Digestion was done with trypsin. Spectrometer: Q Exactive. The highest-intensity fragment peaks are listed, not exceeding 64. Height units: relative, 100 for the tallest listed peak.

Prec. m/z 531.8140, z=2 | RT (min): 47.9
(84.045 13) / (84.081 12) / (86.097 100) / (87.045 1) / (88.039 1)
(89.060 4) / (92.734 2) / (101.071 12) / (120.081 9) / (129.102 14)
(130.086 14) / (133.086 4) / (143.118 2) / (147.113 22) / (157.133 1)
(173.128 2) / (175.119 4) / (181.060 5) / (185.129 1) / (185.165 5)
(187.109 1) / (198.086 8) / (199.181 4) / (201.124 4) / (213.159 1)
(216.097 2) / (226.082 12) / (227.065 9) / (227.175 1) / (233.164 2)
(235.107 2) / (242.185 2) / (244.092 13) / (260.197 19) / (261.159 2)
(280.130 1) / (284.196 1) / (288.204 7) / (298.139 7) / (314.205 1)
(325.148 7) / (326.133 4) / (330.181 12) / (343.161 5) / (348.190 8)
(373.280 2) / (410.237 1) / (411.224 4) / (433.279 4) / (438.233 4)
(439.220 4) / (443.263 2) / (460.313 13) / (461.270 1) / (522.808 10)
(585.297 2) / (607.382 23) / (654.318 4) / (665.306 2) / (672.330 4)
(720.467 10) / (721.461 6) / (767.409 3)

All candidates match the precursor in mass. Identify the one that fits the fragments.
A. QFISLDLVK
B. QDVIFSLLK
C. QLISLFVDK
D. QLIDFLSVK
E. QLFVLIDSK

The peptide is QDVIFSLLK (B). b and y ions matched in the spectrum: 1 for A, 8 for B, 1 for C, 1 for D and 1 for E.

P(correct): 99%
Annotation:
| m/z | ion |
|---|---|
| 84.045 | immonium Q-NH3 |
| 84.081 | immonium K-NH3 |
| 86.097 | immonium L/I |
| 88.039 | immonium D |
| 101.071 | a(1) |
| 120.081 | immonium F |
| 129.102 | y(1)-H2O |
| 130.086 | y(1)-NH3 |
| 147.113 | y(1) |
| 173.128 | int. SL-CO |
| 185.165 | int. VI-CO |
| 199.181 | int. LL-CO |
| 201.124 | int. SL |
| 213.159 | int. VI |
| 216.097 | a(2) |
| 226.082 | b(2)-H2O |
| 227.065 | b(2)-NH3 |
| 227.175 | int. LL |
| 233.164 | int. IF-CO |
| 235.107 | int. FS |
| 242.185 | y(2)-H2O |
| 244.092 | b(2) |
| 260.197 | y(2) |
| 261.159 | int. IF |
| 314.205 | int. SLL |
| 325.148 | b(3)-H2O |
| 326.133 | b(3)-NH3 |
| 330.181 | int. IFS-H2O |
| 343.161 | b(3) |
| 348.190 | int. IFS |
| 373.280 | y(3) |
| 438.233 | b(4)-H2O |
| 439.220 | b(4)-NH3 |
| 460.313 | y(4) |
| 522.808 | prec-H2O²⁺ |
| 585.297 | b(5)-H2O |
| 607.382 | y(5) |
| 672.330 | b(6)-H2O |
| 720.467 | y(6) |